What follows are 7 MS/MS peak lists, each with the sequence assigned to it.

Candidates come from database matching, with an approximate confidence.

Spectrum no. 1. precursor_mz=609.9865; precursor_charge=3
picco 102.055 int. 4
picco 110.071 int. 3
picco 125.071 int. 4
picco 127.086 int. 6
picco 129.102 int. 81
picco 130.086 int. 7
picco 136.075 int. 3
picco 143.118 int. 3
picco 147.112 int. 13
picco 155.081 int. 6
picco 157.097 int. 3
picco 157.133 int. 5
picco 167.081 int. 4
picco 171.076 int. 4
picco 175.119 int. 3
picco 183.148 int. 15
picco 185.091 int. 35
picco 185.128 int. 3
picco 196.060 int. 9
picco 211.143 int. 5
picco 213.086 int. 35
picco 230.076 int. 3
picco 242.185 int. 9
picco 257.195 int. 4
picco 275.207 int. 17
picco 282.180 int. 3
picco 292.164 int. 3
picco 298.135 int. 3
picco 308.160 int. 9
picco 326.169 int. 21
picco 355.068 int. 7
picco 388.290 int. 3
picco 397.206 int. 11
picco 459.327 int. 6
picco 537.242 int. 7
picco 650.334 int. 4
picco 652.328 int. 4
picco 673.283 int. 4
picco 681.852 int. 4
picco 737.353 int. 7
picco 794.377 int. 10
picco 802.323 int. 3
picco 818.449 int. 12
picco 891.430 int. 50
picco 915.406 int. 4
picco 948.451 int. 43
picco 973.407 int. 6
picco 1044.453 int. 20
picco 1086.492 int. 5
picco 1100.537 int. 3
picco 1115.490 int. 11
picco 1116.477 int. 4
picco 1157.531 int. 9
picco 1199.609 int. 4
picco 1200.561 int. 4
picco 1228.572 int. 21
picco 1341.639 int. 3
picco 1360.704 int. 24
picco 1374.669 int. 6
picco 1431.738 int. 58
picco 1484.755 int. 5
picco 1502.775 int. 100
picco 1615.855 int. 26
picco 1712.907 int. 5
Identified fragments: 147.112 -> y1 +K, 275.207 -> y2 +K, 388.290 -> y3 +L, 459.327 -> y4 +A, 1615.855 -> y15, 1712.907 -> y16 +P, 213.086 -> b2 +DP, 129.102 -> y1-H2O, 130.086 -> y1-NH3, 257.195 -> y2-H2O, 185.091 -> a2, 102.055 -> Imm-E
Interpretation: DPVAAASRDDEIEALKK 90%

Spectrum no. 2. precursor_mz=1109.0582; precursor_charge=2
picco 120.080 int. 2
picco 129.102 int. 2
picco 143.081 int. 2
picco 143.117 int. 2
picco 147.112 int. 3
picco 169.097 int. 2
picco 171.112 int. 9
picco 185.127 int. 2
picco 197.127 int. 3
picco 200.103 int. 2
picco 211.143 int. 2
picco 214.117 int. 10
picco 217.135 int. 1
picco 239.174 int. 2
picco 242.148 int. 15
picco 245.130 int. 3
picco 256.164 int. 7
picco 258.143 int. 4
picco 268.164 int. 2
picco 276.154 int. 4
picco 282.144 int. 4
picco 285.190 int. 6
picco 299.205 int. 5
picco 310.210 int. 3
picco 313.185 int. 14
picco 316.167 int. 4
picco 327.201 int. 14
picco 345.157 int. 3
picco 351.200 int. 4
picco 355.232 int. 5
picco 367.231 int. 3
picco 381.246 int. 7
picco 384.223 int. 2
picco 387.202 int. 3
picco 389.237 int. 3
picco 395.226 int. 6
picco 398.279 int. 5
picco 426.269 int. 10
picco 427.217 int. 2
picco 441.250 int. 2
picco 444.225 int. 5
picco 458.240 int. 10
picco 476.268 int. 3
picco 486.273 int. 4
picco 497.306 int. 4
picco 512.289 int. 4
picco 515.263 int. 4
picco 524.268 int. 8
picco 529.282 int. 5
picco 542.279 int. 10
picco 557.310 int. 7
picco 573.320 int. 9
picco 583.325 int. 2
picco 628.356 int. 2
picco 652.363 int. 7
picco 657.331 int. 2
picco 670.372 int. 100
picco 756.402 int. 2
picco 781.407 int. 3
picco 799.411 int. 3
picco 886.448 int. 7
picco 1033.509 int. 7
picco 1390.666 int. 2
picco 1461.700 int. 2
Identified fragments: 147.112 -> y1 +K, 276.154 -> y2 +E, 389.237 -> y3 +I, 476.268 -> y4 +S, 573.320 -> y5 +P, 670.372 -> y6 +P, 799.411 -> y7 +E, 886.448 -> y8 +S, 1033.509 -> y9 +F, 1390.666 -> y12 +DEL, 1461.700 -> y13 +A, 171.112 -> b2 +VA, 242.148 -> b3 +A, 313.185 -> b4 +A, 426.269 -> b5 +L, 557.310 -> b6 +M, 756.402 -> b8 +AQ, 129.102 -> y1-H2O, 258.143 -> y2-H2O, 652.363 -> y6-H2O, 781.407 -> y7-H2O, 143.117 -> a2, 285.190 -> a4, 143.081 -> int AA, 185.127 -> int AL, 200.103 -> int AQ, 214.117 -> int AAA, 217.135 -> int LM-CO, 245.130 -> int LM, 256.164 -> int AAL, 282.144 -> int PPS, 316.167 -> int ALM, 327.201 -> int AAAL, 387.202 -> int AALM, 395.226 -> int PPSI, 427.217 -> int PSIE, 444.225 -> int LMAQ, 524.268 -> int PPSIE, 120.080 -> Imm-F
Interpretation: VAAALMAQADELFSEPPSIEK 99%

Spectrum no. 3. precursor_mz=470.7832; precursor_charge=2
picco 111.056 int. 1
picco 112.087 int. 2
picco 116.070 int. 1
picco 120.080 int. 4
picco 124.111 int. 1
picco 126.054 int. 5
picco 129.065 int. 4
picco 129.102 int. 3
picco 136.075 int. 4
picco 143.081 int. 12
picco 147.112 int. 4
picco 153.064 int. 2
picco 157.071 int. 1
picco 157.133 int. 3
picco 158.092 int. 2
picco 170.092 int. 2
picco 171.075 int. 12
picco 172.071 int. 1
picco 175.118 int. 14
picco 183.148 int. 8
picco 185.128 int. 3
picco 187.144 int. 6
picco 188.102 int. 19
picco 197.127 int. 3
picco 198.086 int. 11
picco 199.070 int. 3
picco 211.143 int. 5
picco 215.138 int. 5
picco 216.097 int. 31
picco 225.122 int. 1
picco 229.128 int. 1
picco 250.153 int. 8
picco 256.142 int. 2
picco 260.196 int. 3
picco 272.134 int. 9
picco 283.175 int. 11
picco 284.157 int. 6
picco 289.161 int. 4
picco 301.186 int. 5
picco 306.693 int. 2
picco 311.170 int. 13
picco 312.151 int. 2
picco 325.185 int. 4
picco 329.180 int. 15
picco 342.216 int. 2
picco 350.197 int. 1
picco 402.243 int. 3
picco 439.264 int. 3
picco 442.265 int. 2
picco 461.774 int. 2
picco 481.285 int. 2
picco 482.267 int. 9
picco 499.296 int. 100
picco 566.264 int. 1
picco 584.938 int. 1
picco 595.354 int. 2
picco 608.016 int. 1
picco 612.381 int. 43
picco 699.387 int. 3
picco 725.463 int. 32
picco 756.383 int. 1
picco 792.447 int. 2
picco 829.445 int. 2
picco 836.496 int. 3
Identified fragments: 175.118 -> y1 +R, 289.161 -> y2 +N, 402.243 -> y3 +I, 499.296 -> y4 +P, 250.153 -> y4++, 612.381 -> y5 +L, 306.693 -> y5++, 725.463 -> y6 +L, 216.097 -> b2 +NT, 329.180 -> b3 +L, 442.265 -> b4 +L, 158.092 -> y1-NH3, 272.134 -> y2-NH3, 481.285 -> y4-H2O, 482.267 -> y4-NH3, 595.354 -> y5-NH3, 198.086 -> b2-H2O, 199.070 -> b2-NH3, 311.170 -> b3-H2O, 312.151 -> b3-NH3, 188.102 -> a2, 301.186 -> a3, 461.774 -> prec-H2O++, 183.148 -> int LP-CO, 187.144 -> int TL-CO, 197.127 -> int TL-H2O, 211.143 -> int LP, 215.138 -> int TL, 325.185 -> int PIN, 112.087 -> Imm-R-NH3
Interpretation: NTLLPINR 99%

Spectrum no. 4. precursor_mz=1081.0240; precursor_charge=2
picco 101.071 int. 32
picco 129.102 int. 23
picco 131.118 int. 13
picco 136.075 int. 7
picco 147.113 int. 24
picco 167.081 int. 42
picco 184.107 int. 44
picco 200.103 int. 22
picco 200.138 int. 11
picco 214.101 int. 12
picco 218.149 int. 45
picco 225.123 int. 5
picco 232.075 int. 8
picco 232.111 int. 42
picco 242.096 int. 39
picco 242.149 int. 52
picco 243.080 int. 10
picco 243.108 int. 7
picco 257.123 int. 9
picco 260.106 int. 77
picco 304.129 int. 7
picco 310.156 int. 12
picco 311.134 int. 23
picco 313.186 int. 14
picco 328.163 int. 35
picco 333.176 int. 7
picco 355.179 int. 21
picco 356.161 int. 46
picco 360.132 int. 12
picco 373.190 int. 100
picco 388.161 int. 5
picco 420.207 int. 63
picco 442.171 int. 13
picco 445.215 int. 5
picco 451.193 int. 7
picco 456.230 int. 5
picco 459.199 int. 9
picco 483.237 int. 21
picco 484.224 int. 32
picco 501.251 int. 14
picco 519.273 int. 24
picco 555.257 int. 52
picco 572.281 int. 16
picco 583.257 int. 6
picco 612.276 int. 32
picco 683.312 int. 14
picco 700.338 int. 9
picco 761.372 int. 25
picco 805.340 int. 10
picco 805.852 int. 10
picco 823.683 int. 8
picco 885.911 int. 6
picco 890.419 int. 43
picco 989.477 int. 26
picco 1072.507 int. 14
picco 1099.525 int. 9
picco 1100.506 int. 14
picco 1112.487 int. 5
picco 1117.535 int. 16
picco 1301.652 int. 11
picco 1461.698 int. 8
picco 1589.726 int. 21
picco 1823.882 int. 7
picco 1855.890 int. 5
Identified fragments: 147.113 -> y1 +K, 218.149 -> y2 +A, 333.176 -> y3 +D, 420.207 -> y4 +S, 519.273 -> y5 +V, 761.372 -> y7 +NQ, 890.419 -> y8 +E, 989.477 -> y9 +V, 1117.535 -> y10 +Q, 1301.652 -> y12 +AI, 1461.698 -> y13 +C(+57.02), 260.106 -> b2 +QM, 373.190 -> b3 +I, 501.251 -> b4 +Q, 572.281 -> b5 +A, 700.338 -> b7 +GA, 129.102 -> y1-H2O, 200.138 -> y2-H2O, 1099.525 -> y10-H2O, 1100.506 -> y10-NH3, 885.911 -> y17-H2O++, 242.096 -> b2-H2O, 243.080 -> b2-NH3, 355.179 -> b3-H2O, 356.161 -> b3-NH3, 483.237 -> b4-H2O, 484.224 -> b4-NH3, 555.257 -> b5-NH3, 612.276 -> b6-NH3, 683.312 -> b7-NH3, 101.071 -> a1, 232.111 -> a2, 1072.507 -> prec-NH3++, 200.103 -> int QA, 232.075 -> int AC(+57.02), 242.149 -> int IQ, 243.108 -> int NQ, 257.123 -> int QAG, 313.186 -> int IQA, 360.132 -> int AGAC(+57.02)
Interpretation: QMIQAGAC(+57.02)AIQVENQVSDAK 99%

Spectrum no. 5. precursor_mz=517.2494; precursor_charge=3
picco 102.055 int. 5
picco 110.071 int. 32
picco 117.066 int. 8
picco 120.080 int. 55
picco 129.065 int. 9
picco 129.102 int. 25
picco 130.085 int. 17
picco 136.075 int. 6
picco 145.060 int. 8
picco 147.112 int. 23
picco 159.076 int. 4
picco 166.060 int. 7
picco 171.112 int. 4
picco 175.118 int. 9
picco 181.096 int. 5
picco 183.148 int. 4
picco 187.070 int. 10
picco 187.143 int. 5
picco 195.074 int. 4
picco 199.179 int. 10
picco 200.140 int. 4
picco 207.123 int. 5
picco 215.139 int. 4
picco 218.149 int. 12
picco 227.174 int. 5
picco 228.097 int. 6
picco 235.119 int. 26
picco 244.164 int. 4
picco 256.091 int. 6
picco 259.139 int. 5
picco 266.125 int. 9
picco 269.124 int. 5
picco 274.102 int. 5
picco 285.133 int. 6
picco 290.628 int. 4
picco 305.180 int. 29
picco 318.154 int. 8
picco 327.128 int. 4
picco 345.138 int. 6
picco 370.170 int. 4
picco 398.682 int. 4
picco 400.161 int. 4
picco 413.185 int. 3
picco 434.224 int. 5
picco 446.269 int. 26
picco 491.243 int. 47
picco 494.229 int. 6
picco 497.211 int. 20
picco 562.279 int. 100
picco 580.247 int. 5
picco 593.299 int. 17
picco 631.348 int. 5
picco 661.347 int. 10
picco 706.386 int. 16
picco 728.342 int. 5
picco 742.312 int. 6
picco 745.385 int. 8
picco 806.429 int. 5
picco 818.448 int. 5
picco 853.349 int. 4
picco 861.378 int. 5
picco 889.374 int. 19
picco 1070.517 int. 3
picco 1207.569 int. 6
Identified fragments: 147.112 -> y1 +K, 218.149 -> y2 +A, 305.180 -> y3 +S, 434.224 -> y4 +E, 491.243 -> y5 +G, 562.279 -> y6 +A, 661.347 -> y7 +V, 1070.517 -> y10 +FDF, 1207.569 -> y11 +H, 145.060 -> b2 +GS, 742.312 -> b7, 889.374 -> b8 +F, 129.102 -> y1-H2O, 130.085 -> y1-NH3, 200.140 -> y2-H2O, 228.097 -> b3-H2O, 117.066 -> a2, 129.065 -> int AG, 159.076 -> int SA, 171.112 -> int VA, 187.070 -> int GE, 207.123 -> int PH-CO, 235.119 -> int PH, 256.091 -> int GES-H2O, 274.102 -> int GES, 285.133 -> int HF, 345.138 -> int AGES, 400.161 -> int HFD, 497.211 -> int PHFD, 102.055 -> Imm-E, 110.071 -> Imm-H, 120.080 -> Imm-F
Interpretation: GSTPHFDFVAGESAK 99%

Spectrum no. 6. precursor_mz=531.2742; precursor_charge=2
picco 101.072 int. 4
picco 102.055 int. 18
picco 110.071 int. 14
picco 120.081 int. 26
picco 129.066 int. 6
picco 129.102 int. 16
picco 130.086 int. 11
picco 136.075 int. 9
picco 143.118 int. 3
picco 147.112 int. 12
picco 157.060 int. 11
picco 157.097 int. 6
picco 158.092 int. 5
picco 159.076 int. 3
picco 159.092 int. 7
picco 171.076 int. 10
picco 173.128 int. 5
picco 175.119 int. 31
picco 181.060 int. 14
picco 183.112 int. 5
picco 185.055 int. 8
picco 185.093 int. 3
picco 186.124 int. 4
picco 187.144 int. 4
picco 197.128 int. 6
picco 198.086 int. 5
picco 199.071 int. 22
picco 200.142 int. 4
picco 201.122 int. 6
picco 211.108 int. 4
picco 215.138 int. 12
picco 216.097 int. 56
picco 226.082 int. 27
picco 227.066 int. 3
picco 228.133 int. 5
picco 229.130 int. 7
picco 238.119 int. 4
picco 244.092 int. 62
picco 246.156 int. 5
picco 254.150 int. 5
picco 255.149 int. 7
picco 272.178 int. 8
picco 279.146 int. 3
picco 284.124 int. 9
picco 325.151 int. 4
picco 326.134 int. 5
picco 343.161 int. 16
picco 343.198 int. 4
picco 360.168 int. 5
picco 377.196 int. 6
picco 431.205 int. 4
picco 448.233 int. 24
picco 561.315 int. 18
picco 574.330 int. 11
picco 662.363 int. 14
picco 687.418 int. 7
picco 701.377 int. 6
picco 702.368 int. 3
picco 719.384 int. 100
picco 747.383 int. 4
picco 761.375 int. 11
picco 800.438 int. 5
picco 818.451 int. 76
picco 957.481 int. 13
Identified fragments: 175.119 -> y1 +R, 246.156 -> y2 +A, 377.196 -> y3 +M, 448.233 -> y4 +A, 561.315 -> y5 +I, 662.363 -> y6 +T, 719.384 -> y7 +G, 818.451 -> y8 +V, 244.092 -> b2 +NE, 343.161 -> b3 +V, 158.092 -> y1-NH3, 229.130 -> y2-NH3, 360.168 -> y3-NH3, 431.205 -> y4-NH3, 701.377 -> y7-H2O, 800.438 -> y8-H2O, 226.082 -> b2-H2O, 227.066 -> b2-NH3, 325.151 -> b3-H2O, 326.134 -> b3-NH3, 216.097 -> a2, 129.102 -> int VG-CO, 157.097 -> int VG, 159.076 -> int GT, 187.144 -> int TI-CO, 197.128 -> int TI-H2O, 215.138 -> int TI, 343.198 -> int GTIA, 102.055 -> Imm-E
Interpretation: NEVGTIAMAR 99%

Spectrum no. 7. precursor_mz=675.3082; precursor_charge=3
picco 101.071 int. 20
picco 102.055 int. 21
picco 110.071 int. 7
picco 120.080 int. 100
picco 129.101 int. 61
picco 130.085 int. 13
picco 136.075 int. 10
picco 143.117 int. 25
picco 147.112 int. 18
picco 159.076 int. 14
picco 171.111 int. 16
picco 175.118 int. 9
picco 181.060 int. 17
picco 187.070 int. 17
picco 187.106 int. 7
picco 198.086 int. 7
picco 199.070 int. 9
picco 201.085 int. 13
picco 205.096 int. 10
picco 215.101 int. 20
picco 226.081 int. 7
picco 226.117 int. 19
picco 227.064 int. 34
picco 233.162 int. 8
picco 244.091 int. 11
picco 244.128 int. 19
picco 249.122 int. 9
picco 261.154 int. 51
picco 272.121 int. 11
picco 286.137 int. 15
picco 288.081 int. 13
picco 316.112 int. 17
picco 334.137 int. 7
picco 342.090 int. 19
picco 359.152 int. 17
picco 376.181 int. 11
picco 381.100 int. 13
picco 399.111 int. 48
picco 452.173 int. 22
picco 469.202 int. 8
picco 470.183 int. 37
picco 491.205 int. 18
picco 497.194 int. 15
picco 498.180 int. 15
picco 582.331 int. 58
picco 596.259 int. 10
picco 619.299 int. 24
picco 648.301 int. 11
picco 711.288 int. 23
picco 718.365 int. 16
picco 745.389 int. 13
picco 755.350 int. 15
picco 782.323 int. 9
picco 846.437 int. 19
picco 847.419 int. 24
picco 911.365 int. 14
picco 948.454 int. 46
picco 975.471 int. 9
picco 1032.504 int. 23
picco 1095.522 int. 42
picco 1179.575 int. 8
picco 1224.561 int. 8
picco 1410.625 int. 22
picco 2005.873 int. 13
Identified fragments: 147.112 -> y1 +K, 261.154 -> y2 +N, 376.181 -> y3 +D, 491.205 -> y4 +D, 619.299 -> y5 +K, 718.365 -> y6 +V, 847.419 -> y7 +E, 948.454 -> y8 +T, 1095.522 -> y9 +F, 1224.561 -> y10 +E, 648.301 -> y11++ +A, 1410.625 -> y12 +D, 755.350 -> y13++ +V, 244.091 -> b2 +QD, 129.101 -> y1-H2O, 130.085 -> y1-NH3, 244.128 -> y2-NH3, 359.152 -> y3-NH3, 226.081 -> b2-H2O, 227.064 -> b2-NH3, 342.090 -> b3-NH3, 399.111 -> b4-NH3, 497.194 -> b5-H2O, 498.180 -> b5-NH3, 596.259 -> b6-H2O, 711.288 -> b7-H2O, 782.323 -> b8-H2O, 911.365 -> b9-H2O, 101.071 -> a1, 159.076 -> int DA-CO, 187.070 -> int DA, 187.106 -> int VD-CO, 201.085 -> int AE, 215.101 -> int VD, 249.122 -> int FT, 272.121 -> int DGV, 286.137 -> int VDA, 288.081 -> int DDG, 316.112 -> int DAE, 102.055 -> Imm-E, 120.080 -> Imm-F
Interpretation: QDDGVVDAEFTEVKDDNK 99%

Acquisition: Digested with trypsin. Which instrument? Q Exactive. Charge deconvolution was applied to those fragments whose charge was readable.